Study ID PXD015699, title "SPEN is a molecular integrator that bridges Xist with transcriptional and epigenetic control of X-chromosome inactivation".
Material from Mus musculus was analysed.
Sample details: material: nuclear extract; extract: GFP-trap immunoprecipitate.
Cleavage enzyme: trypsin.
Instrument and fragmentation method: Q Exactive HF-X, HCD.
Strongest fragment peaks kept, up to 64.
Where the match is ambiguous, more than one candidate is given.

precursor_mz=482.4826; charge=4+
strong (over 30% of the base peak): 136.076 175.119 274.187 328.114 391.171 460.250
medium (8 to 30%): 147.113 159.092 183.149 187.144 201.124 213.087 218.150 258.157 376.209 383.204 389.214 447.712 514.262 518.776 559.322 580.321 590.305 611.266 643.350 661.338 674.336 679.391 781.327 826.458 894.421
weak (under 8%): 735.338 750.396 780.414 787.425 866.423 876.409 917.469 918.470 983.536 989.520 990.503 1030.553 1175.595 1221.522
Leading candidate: HSQHYQIPDDFVADVR
Chance of being right: 0.99
Modified residues: none; Calculated monoisotopic mass: 1925.9020 Da; Precursor error: -0.4 ppm; Cleavages seen: 8 of 15; From protein: E3 ubiquitin-protein ligase TRIM33 (Trim33, Q99PP7); Protein positions: 1029-1044; Taxon: Mus musculus; Residues whose order the peaks leave open: H1-Q6, P8-D10
Matched peaks:
- 136.076: Y immonium
- 175.119: y(1)
- 213.087: int PD
- 274.187: y(2)
- 328.114: int PDD
- 389.214: y(3)
- 391.171: b(6)++
- 447.712: b(7)++
- 460.250: y(4)
- 559.322: y(5)
- 611.266: b(10)++
- 781.327: b(6)
- 866.423: a(7)
- 876.409: b(7)-H2O
- 894.421: b(7)
- 1221.522: b(10)